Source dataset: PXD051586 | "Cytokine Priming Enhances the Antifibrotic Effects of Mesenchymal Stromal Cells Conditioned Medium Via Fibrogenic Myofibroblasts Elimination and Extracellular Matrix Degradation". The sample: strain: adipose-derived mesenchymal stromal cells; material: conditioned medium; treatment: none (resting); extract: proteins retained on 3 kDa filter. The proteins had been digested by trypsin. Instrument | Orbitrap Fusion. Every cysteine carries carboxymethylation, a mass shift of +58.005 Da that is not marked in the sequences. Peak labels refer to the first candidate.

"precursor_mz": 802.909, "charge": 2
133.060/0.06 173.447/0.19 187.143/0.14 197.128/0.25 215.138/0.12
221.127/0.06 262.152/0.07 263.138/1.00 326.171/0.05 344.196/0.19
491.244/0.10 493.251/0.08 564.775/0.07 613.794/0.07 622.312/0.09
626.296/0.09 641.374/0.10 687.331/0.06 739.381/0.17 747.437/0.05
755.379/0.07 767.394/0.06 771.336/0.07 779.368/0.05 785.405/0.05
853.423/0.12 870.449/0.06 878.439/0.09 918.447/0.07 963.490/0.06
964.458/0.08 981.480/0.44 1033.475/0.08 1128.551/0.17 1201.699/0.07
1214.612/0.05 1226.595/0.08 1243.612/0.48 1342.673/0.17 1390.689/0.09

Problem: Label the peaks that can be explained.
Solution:
187.143: a2
197.128: b2-H2O
215.138: b2
263.138: y2
326.171: int. PLD
344.196: b3-H2O
493.251: int. HLNQ
564.775: y9-H2O++
613.794: y10-NH3++
622.312: y10++
626.296: int. PLDYH
687.331: y11-NH3++
739.381: int. PLDYHL
755.379: y6
918.447: y7
1033.475: y8
1128.551: y9-H2O
1214.612: b10
1226.595: y10-NH3
1243.612: y10
1342.673: b11
1390.689: y11

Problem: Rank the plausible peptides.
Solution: LTFPLDYHLNQPF
Conf.: 0.99

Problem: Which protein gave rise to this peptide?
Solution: Pigment epithelium-derived factor (SERPINF1, P36955), residues 382 to 394 (other genes whose proteins hold it: 1).

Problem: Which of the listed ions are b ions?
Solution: b2, b10 and b11.